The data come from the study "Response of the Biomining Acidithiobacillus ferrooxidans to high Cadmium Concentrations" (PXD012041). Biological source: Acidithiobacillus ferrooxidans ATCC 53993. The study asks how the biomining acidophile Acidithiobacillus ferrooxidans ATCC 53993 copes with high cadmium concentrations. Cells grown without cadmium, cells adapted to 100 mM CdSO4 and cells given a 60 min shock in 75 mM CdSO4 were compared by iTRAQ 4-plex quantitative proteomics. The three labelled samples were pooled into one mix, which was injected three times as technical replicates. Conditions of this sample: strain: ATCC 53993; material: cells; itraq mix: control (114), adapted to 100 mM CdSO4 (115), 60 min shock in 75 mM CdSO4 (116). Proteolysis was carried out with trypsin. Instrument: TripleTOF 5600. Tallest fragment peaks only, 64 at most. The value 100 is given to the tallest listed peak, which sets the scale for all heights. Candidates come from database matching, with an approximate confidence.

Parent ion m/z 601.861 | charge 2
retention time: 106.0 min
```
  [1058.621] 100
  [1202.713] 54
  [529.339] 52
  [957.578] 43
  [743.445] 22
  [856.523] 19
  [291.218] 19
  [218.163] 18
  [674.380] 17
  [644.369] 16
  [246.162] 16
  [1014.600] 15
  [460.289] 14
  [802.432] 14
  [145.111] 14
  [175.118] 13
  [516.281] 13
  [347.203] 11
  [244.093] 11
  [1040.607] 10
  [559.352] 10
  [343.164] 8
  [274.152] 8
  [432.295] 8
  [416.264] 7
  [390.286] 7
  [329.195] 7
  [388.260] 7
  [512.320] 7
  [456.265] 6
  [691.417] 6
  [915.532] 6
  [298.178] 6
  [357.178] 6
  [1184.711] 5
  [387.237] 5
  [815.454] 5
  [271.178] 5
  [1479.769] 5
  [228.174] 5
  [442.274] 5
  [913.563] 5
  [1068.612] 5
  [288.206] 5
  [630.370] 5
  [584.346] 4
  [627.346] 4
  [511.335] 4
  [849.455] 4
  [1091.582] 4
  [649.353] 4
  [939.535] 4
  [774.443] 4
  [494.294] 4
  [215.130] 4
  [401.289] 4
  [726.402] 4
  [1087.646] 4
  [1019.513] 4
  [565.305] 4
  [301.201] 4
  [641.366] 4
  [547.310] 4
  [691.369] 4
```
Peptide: [+144.1021]-TTLVDQLLR [0.99]
Elemental formula: C50[13C]3H95N14[15N]O16
Explained intensity: 53%
Bonds covered: 8 of 8
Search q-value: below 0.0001
Neutral mass: 1201.707 Da
Order taken from the database: none
Ion assignments: y1 175.118, y2 288.206, y3 401.289, y4 529.339, y5 644.369, y6 743.445, y7 856.523, y8 957.578, b2 347.203, b3 460.289, b4 559.352, b5 674.380, b6 802.432, b7 915.532, y2-NH3 271.178, y4-H2O 511.335, y4-NH3 512.320, y5-NH3 627.346, y6-NH3 726.402, b2-H2O 329.195, b3-H2O 442.274, a1 218.163, a3 432.295, a6 774.443, parent 1202.713, int DQ 244.093, int DQL 357.178